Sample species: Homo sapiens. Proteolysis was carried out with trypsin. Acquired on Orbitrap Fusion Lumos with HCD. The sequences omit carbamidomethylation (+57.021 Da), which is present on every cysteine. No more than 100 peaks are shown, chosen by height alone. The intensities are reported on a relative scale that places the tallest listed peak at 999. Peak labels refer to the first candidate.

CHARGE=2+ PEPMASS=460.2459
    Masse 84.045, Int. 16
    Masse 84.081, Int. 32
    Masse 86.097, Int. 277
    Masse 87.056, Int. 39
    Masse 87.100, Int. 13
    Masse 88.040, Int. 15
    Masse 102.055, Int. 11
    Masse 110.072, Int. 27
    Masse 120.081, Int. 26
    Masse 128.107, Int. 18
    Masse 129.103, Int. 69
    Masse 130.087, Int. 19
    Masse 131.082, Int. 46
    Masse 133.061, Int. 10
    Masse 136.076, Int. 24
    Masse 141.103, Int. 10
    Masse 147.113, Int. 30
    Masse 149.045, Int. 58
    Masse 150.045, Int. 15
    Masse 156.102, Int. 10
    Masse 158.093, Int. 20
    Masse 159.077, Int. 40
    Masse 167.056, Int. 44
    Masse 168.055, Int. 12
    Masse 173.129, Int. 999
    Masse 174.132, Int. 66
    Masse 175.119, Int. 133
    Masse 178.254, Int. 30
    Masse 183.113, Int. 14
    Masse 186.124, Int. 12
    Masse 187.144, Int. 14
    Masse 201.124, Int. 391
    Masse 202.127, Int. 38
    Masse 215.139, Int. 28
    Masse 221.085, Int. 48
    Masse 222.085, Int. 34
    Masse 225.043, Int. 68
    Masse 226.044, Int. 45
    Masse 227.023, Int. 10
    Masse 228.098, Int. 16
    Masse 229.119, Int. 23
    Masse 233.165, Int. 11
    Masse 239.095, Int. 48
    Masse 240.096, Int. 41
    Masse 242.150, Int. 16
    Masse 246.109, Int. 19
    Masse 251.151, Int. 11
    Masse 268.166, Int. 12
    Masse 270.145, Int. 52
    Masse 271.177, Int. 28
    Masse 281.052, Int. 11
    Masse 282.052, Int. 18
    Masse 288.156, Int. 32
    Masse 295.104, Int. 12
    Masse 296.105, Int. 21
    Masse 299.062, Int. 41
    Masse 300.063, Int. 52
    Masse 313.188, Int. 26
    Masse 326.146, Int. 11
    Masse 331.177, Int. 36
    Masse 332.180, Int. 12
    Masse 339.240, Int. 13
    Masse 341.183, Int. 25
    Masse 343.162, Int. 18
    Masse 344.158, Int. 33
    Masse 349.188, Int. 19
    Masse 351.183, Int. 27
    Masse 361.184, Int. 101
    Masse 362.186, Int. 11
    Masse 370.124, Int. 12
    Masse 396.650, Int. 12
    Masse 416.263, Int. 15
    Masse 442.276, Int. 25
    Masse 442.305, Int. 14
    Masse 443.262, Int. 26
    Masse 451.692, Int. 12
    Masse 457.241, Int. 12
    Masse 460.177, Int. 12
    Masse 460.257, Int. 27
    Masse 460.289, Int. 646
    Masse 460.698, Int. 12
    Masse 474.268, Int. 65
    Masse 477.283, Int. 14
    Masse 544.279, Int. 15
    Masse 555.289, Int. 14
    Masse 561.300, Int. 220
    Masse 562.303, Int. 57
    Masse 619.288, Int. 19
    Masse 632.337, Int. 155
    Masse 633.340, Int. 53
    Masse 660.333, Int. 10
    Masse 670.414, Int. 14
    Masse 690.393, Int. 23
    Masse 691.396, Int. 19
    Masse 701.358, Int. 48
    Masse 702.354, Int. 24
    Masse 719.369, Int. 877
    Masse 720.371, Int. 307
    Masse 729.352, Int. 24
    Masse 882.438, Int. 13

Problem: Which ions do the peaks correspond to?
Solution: 175.119 y_1 +R | 361.184 y_3 +GE | 474.268 y_4 +L | 561.300 y_5 +S | 632.337 y_6 +A | 719.369 y_7 +S | 201.124 b_2 +SL | 288.156 b_3 +S | 158.093 y_1-NH3 | 344.158 y_3-NH3 | 457.241 y_4-NH3 | 544.279 y_5-NH3 | 701.358 y_7-H2O | 351.183 y_7-H2O++ | 183.113 b_2-H2O | 270.145 b_3-H2O | 341.183 b_4-H2O | 173.129 a_2 | 131.082 internal SA-CO | 159.077 internal SA | 228.098 internal SAS-H2O | 246.109 internal SAS | 84.045 immonium E-H2O | 86.097 immonium L/I | 102.055 immonium E | 87.100 immonium L/I M+1 | 174.132 a_2 M+1 | 202.127 b_2 M+1 | 362.186 y_3 M+1 | 562.303 y_5 M+1 | 633.340 y_6 M+1 | 720.371 y_7 M+1

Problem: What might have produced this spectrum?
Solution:
* SLSASLGER, probability 0.99